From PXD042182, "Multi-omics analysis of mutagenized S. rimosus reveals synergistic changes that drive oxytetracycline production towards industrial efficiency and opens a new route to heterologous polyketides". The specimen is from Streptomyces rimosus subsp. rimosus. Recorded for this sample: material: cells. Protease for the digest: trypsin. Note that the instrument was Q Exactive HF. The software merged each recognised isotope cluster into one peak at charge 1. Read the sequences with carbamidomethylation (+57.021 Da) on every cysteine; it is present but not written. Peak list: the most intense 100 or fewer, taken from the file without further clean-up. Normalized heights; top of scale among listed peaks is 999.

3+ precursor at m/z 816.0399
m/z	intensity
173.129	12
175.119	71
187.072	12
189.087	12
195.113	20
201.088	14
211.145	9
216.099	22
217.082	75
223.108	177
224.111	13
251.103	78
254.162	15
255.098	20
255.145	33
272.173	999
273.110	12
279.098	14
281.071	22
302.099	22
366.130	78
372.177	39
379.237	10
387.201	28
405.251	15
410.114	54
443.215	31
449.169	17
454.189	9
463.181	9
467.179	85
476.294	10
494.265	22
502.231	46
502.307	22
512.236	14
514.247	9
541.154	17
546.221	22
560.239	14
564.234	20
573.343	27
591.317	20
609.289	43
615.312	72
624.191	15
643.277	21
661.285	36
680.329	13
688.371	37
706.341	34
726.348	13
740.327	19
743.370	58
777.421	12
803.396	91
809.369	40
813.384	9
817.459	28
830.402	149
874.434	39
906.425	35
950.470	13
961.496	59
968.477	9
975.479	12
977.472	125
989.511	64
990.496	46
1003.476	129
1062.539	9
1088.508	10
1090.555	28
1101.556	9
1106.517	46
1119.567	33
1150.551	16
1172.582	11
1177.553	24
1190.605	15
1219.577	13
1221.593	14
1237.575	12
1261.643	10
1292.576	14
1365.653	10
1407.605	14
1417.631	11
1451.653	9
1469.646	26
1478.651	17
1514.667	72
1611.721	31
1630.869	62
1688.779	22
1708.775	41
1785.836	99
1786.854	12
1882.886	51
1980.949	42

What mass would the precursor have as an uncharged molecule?
It comes to 2445.098 Da, via (m/z − 1.00728) × 3.

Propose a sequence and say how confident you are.
  SYDTPPPPLADDAEFSQIDDPR (confidence 99%)

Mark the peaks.
y1 at 175.119, y2 at 272.173, y3 at 387.201, y4 at 502.231, y5 at 615.312, y6 at 743.370, y7 at 830.402, y8 at 977.472, y9 at 1106.517, y10 at 1177.553, y11 at 1292.576, y12 at 1407.605, y13 at 1478.651, y15 at 1688.779, y16 at 1785.836, y17 at 1882.886, b2 at 251.103, b3 at 366.130, b4 at 467.179, b5 at 564.234, b6 at 661.285, b9 at 968.477, b14 at 1469.646, y2-H2O at 254.162, y2-NH3 at 255.145, y6-NH3 at 726.348, y7-NH3 at 813.384, y9-H2O at 1088.508, b4-H2O at 449.169, b5-H2O at 546.221, b6-H2O at 643.277, b7-H2O at 740.327, b9-H2O at 950.470, a2 at 223.108, AD internal at 187.072, DT-CO internal at 189.087, PP internal at 195.113, AE internal at 201.088, PL internal at 211.145, SQ internal at 216.099, DT internal at 217.082, YD internal at 279.098, ADD internal at 302.099, PPLA internal at 379.237, PPPL internal at 405.251, DAEF internal at 463.181, PPLAD internal at 494.265, PPPPL internal at 502.307, PLADD internal at 512.236, PPPPLA internal at 573.343, PPPLAD internal at 591.317, PPLADD internal at 609.289, a2 M+1 at 224.111, y16 M+1 at 1786.854

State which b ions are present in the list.
b2, b3, b4, b5, b6, b9 and b14.

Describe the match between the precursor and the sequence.
Using the theoretical m/z of 816.0397, one obtains an error of +0.3 ppm.